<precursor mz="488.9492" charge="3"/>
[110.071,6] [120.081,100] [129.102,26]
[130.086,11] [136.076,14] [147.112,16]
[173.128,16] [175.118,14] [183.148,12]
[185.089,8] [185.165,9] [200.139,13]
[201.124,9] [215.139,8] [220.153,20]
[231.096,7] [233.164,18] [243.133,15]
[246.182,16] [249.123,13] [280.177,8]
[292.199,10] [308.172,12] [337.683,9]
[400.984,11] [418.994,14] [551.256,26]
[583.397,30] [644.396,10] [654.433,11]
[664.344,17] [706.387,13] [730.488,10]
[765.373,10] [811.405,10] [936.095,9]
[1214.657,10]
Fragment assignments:
175.118  y1 +R
583.397  y5
292.199  y5^2
654.433  y6 +A
308.172  b2 +H(cam)L
551.256  b4 +QD
664.344  b5 +L
811.405  b6 +F
280.177  a2
110.071  imm H
120.081  imm F
Candidate sequences:
  H(cam)LQDLFAPLVVR (less likely)
  (cam)-HLQDLFAPLVVR (less likely)
The site of the modification is ambiguous.
Observed mass: 1463.826 Da

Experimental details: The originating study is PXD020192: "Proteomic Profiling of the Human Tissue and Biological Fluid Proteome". Taxon: Homo sapiens. Proteins were cut into peptides with trypsin. Spectra from Q Exactive HF, fragmentation method HCD.